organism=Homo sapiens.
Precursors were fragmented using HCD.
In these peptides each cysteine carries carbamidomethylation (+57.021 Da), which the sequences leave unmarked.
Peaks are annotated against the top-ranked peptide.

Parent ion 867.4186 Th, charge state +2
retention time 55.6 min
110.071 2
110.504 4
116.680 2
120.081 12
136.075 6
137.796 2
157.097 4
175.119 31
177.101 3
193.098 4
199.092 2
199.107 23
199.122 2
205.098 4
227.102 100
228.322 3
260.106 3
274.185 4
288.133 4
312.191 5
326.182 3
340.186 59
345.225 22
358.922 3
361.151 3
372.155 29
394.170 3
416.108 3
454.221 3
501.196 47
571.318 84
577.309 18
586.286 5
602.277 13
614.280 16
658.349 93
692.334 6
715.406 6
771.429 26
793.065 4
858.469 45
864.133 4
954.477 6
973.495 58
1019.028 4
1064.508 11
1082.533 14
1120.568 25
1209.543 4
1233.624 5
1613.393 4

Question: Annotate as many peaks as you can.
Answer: 175.119: y1 +R, 274.185: y2 +V, 345.225: y3 +A, 571.318: y5 +PE, 658.349: y6 +S, 771.429: y7 +L, 858.469: y8 +S, 973.495: y9 +D, 1120.568: y10 +F, 1233.624: y11 +L, 372.155: b3 +(-17.03)-QYP, 501.196: b4 +E, 614.280: b5 +L, 586.286: a5, 199.107: int PE-28, 227.102: int PE, 340.186: int PEL, 602.277: int PELFD, 120.081: F immonium, 136.075: Y immonium

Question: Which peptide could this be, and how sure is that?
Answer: (-17.03)-QYPELFDSLSPEAVR (0.99)

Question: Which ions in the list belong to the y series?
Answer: y1, y2, y3, y5, y6, y7, y8, y9, y10 and y11.